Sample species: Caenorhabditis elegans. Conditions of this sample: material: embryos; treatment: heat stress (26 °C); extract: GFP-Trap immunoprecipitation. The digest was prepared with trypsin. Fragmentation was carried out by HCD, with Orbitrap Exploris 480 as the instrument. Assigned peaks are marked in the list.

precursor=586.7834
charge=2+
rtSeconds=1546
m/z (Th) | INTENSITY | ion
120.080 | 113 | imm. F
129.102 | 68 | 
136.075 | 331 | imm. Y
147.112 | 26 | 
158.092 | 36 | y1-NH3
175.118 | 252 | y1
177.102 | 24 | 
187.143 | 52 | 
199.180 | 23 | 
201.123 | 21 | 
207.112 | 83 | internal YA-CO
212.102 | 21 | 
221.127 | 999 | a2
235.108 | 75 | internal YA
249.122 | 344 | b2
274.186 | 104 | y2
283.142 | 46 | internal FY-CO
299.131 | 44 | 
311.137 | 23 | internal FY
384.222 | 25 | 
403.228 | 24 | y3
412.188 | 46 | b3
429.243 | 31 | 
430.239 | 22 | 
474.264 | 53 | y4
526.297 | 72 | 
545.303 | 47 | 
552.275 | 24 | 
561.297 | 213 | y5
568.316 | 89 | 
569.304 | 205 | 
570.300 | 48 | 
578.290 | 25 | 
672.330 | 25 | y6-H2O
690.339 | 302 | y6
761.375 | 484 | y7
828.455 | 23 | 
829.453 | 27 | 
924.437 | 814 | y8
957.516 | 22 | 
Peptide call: TFYAESAEVR
Confidence in the match: 99%
Molecular formula: C52H77N13O18
Share of listed intensity explained: 82%
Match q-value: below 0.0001
Source protein: Serine/threonine-protein kinase akt-1 (akt-1, Q17941)
Position in protein: 97-106
Protein's organism: Caenorhabditis elegans
Observed mass: 1171.552 Da
Order taken from the database: T1-F2